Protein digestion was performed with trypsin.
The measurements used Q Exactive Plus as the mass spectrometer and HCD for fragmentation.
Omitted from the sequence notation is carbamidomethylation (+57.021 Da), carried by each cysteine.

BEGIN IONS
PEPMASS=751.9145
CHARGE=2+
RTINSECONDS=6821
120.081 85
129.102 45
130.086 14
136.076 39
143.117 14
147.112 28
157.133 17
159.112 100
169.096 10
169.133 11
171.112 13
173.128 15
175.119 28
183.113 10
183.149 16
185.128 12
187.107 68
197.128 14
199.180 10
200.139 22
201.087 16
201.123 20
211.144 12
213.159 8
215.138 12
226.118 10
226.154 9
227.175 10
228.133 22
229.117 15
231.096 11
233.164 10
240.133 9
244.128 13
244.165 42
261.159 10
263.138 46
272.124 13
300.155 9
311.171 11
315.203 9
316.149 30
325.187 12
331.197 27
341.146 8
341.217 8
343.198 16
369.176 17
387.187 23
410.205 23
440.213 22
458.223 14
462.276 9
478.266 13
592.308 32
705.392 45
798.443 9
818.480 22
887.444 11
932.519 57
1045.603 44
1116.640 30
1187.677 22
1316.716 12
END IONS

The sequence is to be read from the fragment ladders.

Precursor at m/z 751.9145 and 2+, hence neutral mass 1501.814 Da.

From the C-terminus, the y series, with water plus one proton (19.018) as its origin:
y1 147.112: +128.094 = K
y2 244.165: +97.053 = P
y3 331.197: +87.032 = S
y4 478.266: +147.069 = F
y5 592.308: +114.042 = N
y6 705.392: +113.084 = L/I
y7 818.480: +113.088 = L/I
y8 932.519: +114.039 = N
y9 1045.603: +113.084 = L/I
y10 1116.640: +71.037 = A
y11 1187.677: +71.037 = A
y12 1316.716: +129.039 = E
Mass difference, last y ion to MH+: 186.11 = possibly S + V

From the N-terminus, the b series, with one proton (1.007) as its origin:
b2 187.107: +186.100 = possibly S + V
b3 316.149: +129.042 = E
b4 387.187: +71.038 = A
b5 458.223: +71.036 = A

Combined: <gap 186.100>EAALNLLNFSPK. These steps give only the mass of each gap. Read L as L or I.

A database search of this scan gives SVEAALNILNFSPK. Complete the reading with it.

Gap 186.100 -> SV (186.100)
Peptide mass: 1501.814 Da (calculated).

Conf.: firm
Fragment matches:
147.112,y1
244.165,y2
331.197,y3
478.266,y4
592.308,y5
705.392,y6
818.480,y7
932.519,y8
1045.603,y9
1116.640,y10
1187.677,y11
1316.716,y12
187.107,b2
316.149,b3
387.187,b4
458.223,b5
129.102,y1-H2O
130.086,y1-NH3
226.154,y2-H2O
169.096,b2-H2O
369.176,b4-H2O
440.213,b5-H2O
159.112,a2
157.133,int AL-CO
185.128,int AL
199.180,int IL-CO
200.139,int LN-CO
201.087,int EA
201.123,int VE-CO
227.175,int IL
228.133,int LN
229.117,int VE
272.124,int EAA
300.155,int VEA
341.217,int LNI
120.081,imm F